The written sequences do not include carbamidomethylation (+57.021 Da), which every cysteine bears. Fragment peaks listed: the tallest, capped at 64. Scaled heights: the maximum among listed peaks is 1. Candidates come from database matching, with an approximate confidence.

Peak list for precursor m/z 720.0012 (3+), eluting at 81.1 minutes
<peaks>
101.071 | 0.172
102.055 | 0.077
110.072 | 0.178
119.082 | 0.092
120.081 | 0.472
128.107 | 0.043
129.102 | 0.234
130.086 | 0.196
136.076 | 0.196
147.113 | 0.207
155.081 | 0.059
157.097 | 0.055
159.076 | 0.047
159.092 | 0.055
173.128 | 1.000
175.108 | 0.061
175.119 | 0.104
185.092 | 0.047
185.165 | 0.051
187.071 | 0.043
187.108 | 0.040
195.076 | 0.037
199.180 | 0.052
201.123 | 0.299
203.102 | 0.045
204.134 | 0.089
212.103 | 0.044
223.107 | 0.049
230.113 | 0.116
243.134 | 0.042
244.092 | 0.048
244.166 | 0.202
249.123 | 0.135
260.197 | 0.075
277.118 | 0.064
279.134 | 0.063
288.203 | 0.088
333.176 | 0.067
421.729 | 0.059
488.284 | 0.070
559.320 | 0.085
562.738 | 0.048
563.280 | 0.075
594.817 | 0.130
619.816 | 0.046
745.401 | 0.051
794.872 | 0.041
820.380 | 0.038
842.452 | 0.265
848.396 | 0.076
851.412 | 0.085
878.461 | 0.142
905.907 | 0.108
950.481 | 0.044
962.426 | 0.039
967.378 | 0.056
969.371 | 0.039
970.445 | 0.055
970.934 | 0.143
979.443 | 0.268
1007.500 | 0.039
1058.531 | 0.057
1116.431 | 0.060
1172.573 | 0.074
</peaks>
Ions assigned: y1 +R 175.119 | y2 +L 288.203 | y4 +AE 488.284 | y5 +A 559.320 | y6 +W 745.401 | y7 +P 842.452 | y7^2 421.729 | y9 +SE 1058.531 | y10 +N 1172.573 | y15^2 848.396 | y16^2 +D 905.907 | y17^2 +F 979.443 | b2 +TV 201.123 | y17-H2O^2 970.445 | y17-NH3^2 970.934 | a2 173.128 | internal EL 243.134 | imm(E) 102.055 | imm(H) 110.072 | imm(F) 120.081 | imm(W) 159.092
Matches:
* TVFDNTNGHNSEPWAAELR (prob. 99%)
Calculated monoisotopic mass: 2156.9875 Da
Mass error: -2.7 ppm
Bonds covered: 11 of 18
Protein match: Melanotransferrin (MELTF, P08582)
Position in protein: 577-595
Species: Homo sapiens
Order taken from the database: T1-V2, N5-H9, S11-E12, A16-E17

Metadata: The sample was sourced from Homo sapiens. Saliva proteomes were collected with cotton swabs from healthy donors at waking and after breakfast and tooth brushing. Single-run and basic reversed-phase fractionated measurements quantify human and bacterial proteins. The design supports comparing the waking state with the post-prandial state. The sample: material: saliva; clinical group: healthy; fraction: 8. The technique used to fragment the peptides was HCD.